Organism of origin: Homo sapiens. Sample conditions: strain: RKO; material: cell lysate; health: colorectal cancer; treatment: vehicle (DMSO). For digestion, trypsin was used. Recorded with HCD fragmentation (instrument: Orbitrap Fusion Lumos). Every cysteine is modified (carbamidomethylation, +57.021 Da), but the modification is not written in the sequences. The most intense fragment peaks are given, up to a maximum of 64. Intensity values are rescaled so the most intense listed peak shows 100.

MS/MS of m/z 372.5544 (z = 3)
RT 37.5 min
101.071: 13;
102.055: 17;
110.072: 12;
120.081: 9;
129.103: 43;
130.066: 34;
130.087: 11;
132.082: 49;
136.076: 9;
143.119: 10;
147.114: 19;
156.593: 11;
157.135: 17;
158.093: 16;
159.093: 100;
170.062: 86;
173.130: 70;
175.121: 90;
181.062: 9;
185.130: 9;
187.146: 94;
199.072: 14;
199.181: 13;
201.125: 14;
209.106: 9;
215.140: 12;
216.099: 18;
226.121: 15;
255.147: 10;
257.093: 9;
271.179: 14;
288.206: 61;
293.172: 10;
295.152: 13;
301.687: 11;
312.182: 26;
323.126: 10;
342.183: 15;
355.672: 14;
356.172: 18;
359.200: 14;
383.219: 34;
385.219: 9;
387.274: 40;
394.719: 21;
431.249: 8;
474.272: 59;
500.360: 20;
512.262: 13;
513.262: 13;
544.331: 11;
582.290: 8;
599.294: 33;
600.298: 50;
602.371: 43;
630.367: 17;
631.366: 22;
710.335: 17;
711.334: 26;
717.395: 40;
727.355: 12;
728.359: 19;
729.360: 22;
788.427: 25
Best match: TLLADKGEIR
Est. probability: 99%
Modifications: none | Molecular formula: C48H86N14O16 | Monoisotopic mass: 1114.6346 Da | Mass error: +6.0 ppm | Neutral mass: 1114.641 Da
Labelled peaks: 187.146 [a_2] | 175.121 [y_1] | 288.206 [y_2] | 474.272 [y_4] | 602.371 [y_5] | 717.395 [y_6] | 788.427 [y_7] | 394.719 [y_7 2+] | 102.055 [immonium E] | 158.093 [y_1-NH3] | 359.200 [y_6 2+] | 271.179 [y_2-NH3] | 215.140 [b_2] | 301.687 [y_5 2+] | 293.172 [y_5-NH3 2+]